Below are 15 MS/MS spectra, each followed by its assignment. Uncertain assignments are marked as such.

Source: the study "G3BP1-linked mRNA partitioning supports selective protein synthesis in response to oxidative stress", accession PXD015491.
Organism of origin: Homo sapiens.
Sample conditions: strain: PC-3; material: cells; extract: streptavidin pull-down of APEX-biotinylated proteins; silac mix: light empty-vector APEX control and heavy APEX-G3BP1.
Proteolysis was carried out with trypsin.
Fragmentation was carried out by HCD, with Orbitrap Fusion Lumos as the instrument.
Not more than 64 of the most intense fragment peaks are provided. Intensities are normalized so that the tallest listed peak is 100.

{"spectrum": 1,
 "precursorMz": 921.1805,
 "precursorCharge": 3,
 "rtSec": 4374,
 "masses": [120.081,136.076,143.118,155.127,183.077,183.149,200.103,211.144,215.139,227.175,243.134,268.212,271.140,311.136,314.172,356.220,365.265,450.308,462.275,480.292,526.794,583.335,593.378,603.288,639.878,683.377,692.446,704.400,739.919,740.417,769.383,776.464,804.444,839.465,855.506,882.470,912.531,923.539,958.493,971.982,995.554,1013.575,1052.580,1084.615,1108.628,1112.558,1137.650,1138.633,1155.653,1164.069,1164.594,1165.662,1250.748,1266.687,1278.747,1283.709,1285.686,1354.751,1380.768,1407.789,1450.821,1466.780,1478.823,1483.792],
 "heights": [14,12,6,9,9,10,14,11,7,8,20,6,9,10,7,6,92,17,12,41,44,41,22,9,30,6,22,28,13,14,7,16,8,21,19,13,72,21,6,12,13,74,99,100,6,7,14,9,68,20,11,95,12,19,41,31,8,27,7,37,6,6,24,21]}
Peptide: GIIR[+10.0083]PGTAFELLEAQAATGYVIDPIK[+8.0142] (confident, 99%)
Modifications: a heavy SILAC label on R4 and a heavy SILAC label on K26; Mass error: +0.6 ppm; Share of listed intensity explained: 89%; Order not fixed by the main ion series: G1-R4, P5-A8
Identified fragments: 120.081: immonium F, 136.076: immonium Y, 143.118: a2, 155.127: y1, 183.149: PI-CO internal, 200.103: AQ internal, 211.144: PI internal, 215.139: EL-CO internal, 227.175: II internal, 243.134: EL internal, 268.212: y2, 271.140: AQA internal, 314.172: LEA internal, 356.220: ELL internal, 365.265: y3, 450.308: b4, 462.275: b9++, 480.292: y4, 526.794: b10++, 583.335: b11++, 593.378: y5, 639.878: b12++, 692.446: y6, 704.400: b13++, 739.919: b14++, 740.417: b14++ 13C, 776.464: b8, 839.465: b16++, 855.506: y7, 912.531: y8, 923.539: b9, 1013.575: y9, 1052.580: b10, 1084.615: y10, 1137.650: y11-H2O, 1138.633: y11-NH3, 1155.653: y11, 1165.662: b11, 1250.748: a12, 1266.687: y12-NH3, 1278.747: b12, 1283.709: y12, 1354.751: y13, 1407.789: b13, 1478.823: b14, 1483.792: y14

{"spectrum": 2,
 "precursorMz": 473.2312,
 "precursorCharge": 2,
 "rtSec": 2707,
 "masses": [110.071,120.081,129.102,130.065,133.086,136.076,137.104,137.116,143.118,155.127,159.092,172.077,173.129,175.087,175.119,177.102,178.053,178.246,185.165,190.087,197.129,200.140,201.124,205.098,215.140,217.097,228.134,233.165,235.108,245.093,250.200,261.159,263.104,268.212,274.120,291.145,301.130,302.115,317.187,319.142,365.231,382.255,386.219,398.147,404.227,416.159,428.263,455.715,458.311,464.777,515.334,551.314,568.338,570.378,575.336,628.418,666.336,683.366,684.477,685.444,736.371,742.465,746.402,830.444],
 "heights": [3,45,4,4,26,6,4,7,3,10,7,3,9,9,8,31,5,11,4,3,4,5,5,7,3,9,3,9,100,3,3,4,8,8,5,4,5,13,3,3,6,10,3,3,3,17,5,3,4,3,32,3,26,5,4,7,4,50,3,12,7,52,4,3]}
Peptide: DFDWNLK[+8.0142] (confident, 99%)
Modifications: a heavy SILAC label on K7; Mass error: -0.5 ppm; Share of listed intensity explained: 50%; Order not fixed by the main ion series: none
Identified fragments: 120.081: immonium F, 137.116: y1-H2O, 155.127: y1, 159.092: immonium W, 200.140: NL-CO internal, 228.134: NL internal, 235.108: a2, 245.093: b2-H2O, 250.200: y2-H2O, 263.104: b2, 268.212: y2, 274.120: DW-CO internal, 301.130: WN internal, 302.115: DW internal, 365.231: y3-NH3, 382.255: y3, 416.159: DWN internal, 551.314: y4-NH3, 568.338: y4, 666.336: y5-NH3, 683.366: y5, 830.444: y6

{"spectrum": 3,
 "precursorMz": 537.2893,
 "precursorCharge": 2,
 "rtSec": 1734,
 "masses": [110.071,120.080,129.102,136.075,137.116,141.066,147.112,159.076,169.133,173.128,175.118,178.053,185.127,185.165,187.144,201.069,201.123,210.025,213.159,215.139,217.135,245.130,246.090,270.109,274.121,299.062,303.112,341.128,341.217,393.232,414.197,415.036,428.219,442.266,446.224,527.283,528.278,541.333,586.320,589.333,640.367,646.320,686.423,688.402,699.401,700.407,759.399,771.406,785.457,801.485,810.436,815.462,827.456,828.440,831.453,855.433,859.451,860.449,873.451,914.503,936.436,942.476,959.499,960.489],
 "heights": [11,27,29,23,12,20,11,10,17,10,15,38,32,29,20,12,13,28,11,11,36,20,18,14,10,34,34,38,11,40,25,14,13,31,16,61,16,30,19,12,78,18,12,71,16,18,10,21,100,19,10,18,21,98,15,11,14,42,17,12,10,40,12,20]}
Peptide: ISGALFTNDK[+8.0142] (possible, 40%)
Identified fragments: 120.080: immonium F, 137.116: y1-H2O, 173.128: a2, 201.123: b2, 428.219: y8-H2O++, 442.266: b5, 528.278: parent-H2O++, 589.333: b6, 855.433: y8-H2O, 873.451: y8, 942.476: y9-H2O, 960.489: y9

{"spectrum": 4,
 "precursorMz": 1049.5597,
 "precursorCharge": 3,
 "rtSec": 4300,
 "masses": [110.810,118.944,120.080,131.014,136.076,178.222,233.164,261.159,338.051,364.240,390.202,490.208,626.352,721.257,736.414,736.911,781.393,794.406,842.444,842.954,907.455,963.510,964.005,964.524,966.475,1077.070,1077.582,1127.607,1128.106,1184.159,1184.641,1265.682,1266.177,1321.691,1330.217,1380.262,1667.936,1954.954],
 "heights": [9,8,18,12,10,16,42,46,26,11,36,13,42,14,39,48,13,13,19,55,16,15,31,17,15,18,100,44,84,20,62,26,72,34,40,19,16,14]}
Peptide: FLEVQYLTGGLIEPDTPGR[+10.0083]VPLDEALQR[+10.0083] (probable, 90%)
Modifications: a heavy SILAC label on R19 and a heavy SILAC label on R28; Mass error: +0.3 ppm; Share of listed intensity explained: 54%; Order not fixed by the main ion series: F1-L2, V4-Q5, G9-L11, I12-E13, P14-D15, T16-D23, E24-R28
Identified fragments: 120.080: immonium F, 136.076: immonium Y, 233.164: a2, 261.159: b2, 390.202: b3, 626.352: y5, 736.414: y13++, 736.911: y13++ 13C, 842.444: y15++, 963.510: y17++, 964.005: y17++ 13C, 1077.070: y20++, 1127.607: y21++, 1128.106: y21++ 13C, 1184.159: y22++, 1265.682: y23++, 1266.177: y23++ 13C

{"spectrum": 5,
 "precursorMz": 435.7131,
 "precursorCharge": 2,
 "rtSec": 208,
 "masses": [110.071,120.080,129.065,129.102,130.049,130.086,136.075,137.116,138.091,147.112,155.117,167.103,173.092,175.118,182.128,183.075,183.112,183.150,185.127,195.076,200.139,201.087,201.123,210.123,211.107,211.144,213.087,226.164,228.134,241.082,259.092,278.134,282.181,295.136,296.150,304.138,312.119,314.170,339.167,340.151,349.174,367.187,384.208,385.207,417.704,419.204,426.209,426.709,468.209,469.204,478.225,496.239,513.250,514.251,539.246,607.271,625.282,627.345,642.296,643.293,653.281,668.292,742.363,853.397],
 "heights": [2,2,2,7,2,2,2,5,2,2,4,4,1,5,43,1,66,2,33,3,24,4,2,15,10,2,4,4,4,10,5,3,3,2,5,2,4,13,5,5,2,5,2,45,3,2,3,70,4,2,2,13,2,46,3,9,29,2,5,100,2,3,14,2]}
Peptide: QVEEAER[+10.0083] (confident, 99%)
Modifications: a heavy SILAC label on R7; Mass error: -0.2 ppm; Share of listed intensity explained: 67%; Order not fixed by the main ion series: none
Identified fragments: 173.092: EA-CO internal, 183.075: EA-H2O internal, 185.127: y1, 200.139: a2, 201.087: EA internal, 210.123: b2-H2O, 211.107: b2-NH3, 228.134: b2, 241.082: EE-H2O internal, 259.092: EE internal, 314.170: y2, 339.167: b3-H2O, 340.151: b3-NH3, 385.207: y3, 426.709: parent-H2O++, 468.209: b4-H2O, 496.239: y4-H2O, 514.251: y4, 539.246: b5-H2O, 625.282: y5-H2O, 643.293: y5, 668.292: b6-H2O, 742.363: y6

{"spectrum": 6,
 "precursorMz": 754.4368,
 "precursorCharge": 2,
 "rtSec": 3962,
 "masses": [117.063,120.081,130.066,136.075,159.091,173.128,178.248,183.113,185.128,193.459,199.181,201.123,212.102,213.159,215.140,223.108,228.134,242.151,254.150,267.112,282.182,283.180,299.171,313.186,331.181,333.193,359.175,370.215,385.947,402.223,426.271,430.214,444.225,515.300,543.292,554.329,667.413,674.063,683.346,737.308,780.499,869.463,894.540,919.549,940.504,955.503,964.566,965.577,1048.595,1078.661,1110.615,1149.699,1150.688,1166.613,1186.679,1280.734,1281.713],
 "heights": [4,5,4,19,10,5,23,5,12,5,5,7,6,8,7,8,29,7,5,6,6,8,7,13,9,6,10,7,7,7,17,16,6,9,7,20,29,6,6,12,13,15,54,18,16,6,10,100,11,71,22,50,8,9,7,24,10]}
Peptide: AGVMALANLLQIQR[+10.0083] (confident, 99%)
Modifications: a heavy SILAC label on R14; Mass error: +0.7 ppm; Share of listed intensity explained: 60%; Order not fixed by the main ion series: A1-V3
Identified fragments: 185.128: y1, 228.134: b3, 242.151: LQ internal, 299.171: LAN internal, 313.186: y2, 331.181: a4, 359.175: b4, 426.271: y3, 430.214: b5, 515.300: a6, 543.292: b6, 554.329: y4, 667.413: y5, 780.499: y6, 894.540: y7, 965.577: y8, 1078.661: y9, 1149.699: y10, 1280.734: y11

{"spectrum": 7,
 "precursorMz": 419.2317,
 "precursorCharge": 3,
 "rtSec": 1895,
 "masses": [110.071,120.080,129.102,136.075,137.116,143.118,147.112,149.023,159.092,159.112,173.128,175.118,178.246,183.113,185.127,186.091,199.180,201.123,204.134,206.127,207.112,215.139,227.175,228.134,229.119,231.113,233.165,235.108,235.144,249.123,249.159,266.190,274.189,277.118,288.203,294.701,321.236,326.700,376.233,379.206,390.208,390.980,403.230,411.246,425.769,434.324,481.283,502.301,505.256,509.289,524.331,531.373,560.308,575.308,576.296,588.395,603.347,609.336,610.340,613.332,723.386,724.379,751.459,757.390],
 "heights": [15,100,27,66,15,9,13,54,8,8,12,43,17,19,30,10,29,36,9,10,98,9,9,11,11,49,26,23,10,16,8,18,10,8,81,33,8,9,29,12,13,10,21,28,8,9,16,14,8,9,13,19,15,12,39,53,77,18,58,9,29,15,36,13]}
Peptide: EFEVYGPIK[+8.0142]R[+10.0083] (confident, 99%)
Modifications: a heavy SILAC label on K9 and a heavy SILAC label on R10; Mass error: +0.4 ppm; Share of listed intensity explained: 29%; Order not fixed by the main ion series: E1-F2
Identified fragments: 120.080: immonium F, 136.075: immonium Y, 185.127: y1, 249.123: a2, 266.190: y4++, 277.118: b2, 294.701: y5++, 321.236: y2, 376.233: y6++, 425.769: y7++, 434.324: y3, 481.283: y8-H2O++, 531.373: y4, 588.395: y5, 751.459: y6

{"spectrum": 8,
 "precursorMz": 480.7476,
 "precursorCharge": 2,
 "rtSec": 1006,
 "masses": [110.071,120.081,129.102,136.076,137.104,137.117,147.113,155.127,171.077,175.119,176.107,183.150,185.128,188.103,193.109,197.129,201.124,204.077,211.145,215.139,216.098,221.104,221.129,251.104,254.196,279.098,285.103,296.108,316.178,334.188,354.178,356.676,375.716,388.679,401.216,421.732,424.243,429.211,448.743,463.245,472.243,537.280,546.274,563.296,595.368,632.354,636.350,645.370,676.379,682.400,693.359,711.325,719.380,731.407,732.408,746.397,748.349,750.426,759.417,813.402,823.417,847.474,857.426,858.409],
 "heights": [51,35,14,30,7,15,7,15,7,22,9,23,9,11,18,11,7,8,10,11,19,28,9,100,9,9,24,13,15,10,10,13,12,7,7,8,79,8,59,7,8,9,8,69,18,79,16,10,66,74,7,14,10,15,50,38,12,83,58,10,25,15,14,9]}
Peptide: DYSGQGVVK[+8.0142] (possible, 55%)
Identified fragments: 136.076: immonium Y, 137.117: y1-H2O, 155.127: y1, 251.104: a2, 254.196: y2, 279.098: b2, 595.368: y6, 682.400: y7

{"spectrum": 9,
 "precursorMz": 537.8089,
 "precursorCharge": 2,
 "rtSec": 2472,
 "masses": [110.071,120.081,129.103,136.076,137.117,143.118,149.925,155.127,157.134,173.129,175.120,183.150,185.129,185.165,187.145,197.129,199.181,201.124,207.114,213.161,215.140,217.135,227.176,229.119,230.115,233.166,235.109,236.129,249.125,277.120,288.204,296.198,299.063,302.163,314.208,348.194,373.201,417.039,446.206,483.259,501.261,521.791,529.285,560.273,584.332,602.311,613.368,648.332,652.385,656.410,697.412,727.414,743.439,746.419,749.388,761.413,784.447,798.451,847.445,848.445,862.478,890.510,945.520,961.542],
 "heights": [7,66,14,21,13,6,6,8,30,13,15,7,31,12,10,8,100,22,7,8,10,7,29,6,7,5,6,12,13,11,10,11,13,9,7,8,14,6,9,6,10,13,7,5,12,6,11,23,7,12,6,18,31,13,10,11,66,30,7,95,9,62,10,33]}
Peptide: LISLFQAM[+15.9949]K[+8.0142] (confident, 99%)
Modifications: oxidation on M8 and a heavy SILAC label on K9; Mass error: -0.2 ppm; Share of listed intensity explained: 44%; Order not fixed by the main ion series: none
Identified fragments: 120.081: immonium F, 137.117: y1-H2O, 155.127: y1, 199.181: a2, 227.176: b2, 296.198: b3-H2O, 302.163: y2, 314.208: b3, 348.194: SLF internal, 373.201: y3, 501.261: y4, 584.332: y5-CH4SO, 648.332: y5, 697.412: y6-CH4SO, 761.413: y6, 784.447: y7-CH4SO, 848.445: y7

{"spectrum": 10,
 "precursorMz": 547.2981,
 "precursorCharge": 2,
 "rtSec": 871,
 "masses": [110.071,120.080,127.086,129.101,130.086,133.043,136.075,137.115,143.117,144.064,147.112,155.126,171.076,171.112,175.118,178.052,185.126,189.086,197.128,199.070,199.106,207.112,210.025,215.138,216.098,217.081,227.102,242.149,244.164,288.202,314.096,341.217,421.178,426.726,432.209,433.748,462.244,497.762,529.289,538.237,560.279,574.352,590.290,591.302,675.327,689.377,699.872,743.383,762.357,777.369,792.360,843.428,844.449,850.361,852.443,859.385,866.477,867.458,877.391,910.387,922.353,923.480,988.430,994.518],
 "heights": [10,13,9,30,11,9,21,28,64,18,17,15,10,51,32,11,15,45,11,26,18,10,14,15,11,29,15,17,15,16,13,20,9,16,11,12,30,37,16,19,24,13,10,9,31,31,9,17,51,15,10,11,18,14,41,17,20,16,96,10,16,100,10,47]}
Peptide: VAAYDK[+57.0215]LEK (possible, 50%); else VAAYDKLE[+57.0215]K (unlikely, 25%)
The peaks do not settle the modification site.
Identified fragments, taking the likeliest candidate: 129.101: y1-H2O, 130.086: y1-NH3, 136.075: immonium Y, 143.117: a2, 147.112: y1, 171.112: b2, 242.149: b3, 426.726: y6++, 462.244: y7++, 497.762: y8++, 574.352: y4, 689.377: y5, 852.443: y6, 923.480: y7, 994.518: y8

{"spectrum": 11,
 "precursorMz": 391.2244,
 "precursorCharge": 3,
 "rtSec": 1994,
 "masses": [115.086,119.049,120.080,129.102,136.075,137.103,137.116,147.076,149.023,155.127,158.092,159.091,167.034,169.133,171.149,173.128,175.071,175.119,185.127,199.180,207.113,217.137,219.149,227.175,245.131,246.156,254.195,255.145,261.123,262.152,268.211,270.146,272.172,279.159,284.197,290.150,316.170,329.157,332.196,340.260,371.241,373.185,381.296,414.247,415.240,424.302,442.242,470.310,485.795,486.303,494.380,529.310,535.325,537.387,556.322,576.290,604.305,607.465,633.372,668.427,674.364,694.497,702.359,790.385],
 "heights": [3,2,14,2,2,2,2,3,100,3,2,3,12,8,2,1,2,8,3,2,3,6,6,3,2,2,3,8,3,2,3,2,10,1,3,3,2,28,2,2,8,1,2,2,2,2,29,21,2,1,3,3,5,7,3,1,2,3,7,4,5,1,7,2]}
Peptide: unknown

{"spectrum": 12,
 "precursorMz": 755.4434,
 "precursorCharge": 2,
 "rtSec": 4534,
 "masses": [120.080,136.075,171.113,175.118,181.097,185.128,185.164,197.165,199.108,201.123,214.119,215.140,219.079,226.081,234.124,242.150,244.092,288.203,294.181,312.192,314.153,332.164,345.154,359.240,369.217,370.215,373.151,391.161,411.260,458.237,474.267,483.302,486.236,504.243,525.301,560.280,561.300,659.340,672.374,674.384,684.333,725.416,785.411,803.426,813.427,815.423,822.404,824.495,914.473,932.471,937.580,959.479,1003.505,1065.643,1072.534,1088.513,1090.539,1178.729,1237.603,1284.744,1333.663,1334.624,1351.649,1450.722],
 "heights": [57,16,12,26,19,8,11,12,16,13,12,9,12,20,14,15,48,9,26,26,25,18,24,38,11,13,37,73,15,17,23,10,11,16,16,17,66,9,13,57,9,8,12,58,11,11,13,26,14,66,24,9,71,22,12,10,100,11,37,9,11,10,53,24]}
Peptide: MSLLQLVEILQSK[+8.0142] (probable, 90%)
Modifications: a heavy SILAC label on K13; Mass error: -0.3 ppm; Share of listed intensity explained: 11%; Order not fixed by the main ion series: M1-S2, E8-I9, Q11-K13
Identified fragments: 219.079: b2, 314.153: b3-H2O, 332.164: b3, 370.215: y3, 483.302: y4, 725.416: y6, 824.495: y7, 937.580: y8, 1065.643: y9, 1178.729: y10

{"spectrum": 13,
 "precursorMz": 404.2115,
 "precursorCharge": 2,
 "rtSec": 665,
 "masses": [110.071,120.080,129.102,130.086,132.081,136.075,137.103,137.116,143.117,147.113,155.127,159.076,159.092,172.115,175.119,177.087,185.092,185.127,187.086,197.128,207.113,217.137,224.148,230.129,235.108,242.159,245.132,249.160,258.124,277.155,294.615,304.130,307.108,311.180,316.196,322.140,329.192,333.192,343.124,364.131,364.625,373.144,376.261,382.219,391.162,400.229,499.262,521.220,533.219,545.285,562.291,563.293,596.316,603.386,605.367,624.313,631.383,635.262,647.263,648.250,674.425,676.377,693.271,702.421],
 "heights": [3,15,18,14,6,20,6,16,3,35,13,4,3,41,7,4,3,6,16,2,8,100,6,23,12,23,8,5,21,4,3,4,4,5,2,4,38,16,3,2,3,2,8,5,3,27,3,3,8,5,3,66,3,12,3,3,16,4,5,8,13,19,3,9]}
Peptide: MIYASSK[+8.0142] (confident, 99%)
Modifications: a heavy SILAC label on K7; Mass error: -0.4 ppm; Share of listed intensity explained: 52%; Order not fixed by the main ion series: none
Identified fragments: 136.075: immonium Y, 137.116: y1-H2O, 155.127: y1, 159.076: AS internal, 207.113: YA-CO internal, 217.137: a2, 224.148: y2-H2O, 235.108: YA internal, 242.159: y2, 245.132: b2, 249.160: IY-CO internal, 277.155: IY internal, 304.130: YAS-H2O internal, 311.180: y3-H2O, 322.140: YAS internal, 329.192: y3, 382.219: y4-H2O, 400.229: y4, 545.285: y5-H2O, 563.293: y5, 676.377: y6

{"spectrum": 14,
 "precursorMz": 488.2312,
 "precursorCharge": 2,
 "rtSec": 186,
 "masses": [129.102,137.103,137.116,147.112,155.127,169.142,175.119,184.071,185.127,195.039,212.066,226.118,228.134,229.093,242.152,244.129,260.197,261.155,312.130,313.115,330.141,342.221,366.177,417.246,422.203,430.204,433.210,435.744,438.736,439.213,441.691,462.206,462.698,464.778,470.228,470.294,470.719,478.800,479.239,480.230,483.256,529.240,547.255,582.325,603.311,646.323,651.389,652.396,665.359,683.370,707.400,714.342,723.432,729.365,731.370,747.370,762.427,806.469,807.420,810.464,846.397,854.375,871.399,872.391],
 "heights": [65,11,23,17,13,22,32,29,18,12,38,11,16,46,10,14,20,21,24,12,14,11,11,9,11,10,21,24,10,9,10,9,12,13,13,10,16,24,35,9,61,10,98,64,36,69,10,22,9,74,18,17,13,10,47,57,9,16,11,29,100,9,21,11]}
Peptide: NNTVNTM[+15.9949]R[+10.0083] (confident, 99%)
Modifications: oxidation on M7 and a heavy SILAC label on R8; Mass error: -0.1 ppm; Share of listed intensity explained: 41%; Order not fixed by the main ion series: T6-M7
Identified fragments: 185.127: y1, 212.066: b2-NH3, 229.093: b2, 312.130: b3-H2O, 313.115: b3-NH3, 330.141: b3, 422.203: y7-H2O++, 433.210: y3, 462.206: VNTM[+15.9949] internal, 483.256: y4-CH4SO, 529.240: y4-H2O, 547.255: y4, 582.325: y5-CH4SO, 646.323: y5, 683.370: y6-CH4SO, 729.365: y6-H2O, 747.370: y6

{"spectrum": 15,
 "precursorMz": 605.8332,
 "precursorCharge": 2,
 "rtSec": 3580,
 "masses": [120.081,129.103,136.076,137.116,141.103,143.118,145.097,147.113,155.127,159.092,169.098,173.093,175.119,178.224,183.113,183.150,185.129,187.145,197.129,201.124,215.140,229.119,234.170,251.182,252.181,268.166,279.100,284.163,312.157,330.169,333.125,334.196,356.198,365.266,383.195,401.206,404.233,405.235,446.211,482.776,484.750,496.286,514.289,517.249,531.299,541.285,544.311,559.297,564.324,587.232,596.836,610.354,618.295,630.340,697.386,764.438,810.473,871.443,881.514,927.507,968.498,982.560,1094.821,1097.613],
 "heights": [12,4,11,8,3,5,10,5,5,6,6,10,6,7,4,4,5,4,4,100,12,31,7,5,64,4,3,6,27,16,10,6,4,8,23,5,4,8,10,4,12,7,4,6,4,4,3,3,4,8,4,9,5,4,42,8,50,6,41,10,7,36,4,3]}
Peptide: DLTALSNMLPK[+8.0142] (confident, 99%)
Modifications: a heavy SILAC label on K11; Mass error: -0.0 ppm; Share of listed intensity explained: 73%; Order not fixed by the main ion series: D1-L2, N7-M8
Identified fragments: 137.116: y1-H2O, 145.097: TA-CO internal, 155.127: y1, 173.093: TA internal, 185.129: AL internal, 187.145: LT-CO internal, 197.129: LT-H2O internal, 201.124: a2, 215.140: LT internal, 229.119: b2, 234.170: y2-H2O, 252.181: y2, 312.157: b3-H2O, 330.169: b3, 333.125: SNM internal, 365.266: y3, 383.195: b4-H2O, 401.206: b4, 446.211: LSNM internal, 482.776: y9-H2O++, 496.286: b5-H2O, 514.289: b5, 596.836: parent-H2O++, 610.354: y5, 697.386: y6, 810.473: y7, 881.514: y8, 982.560: y9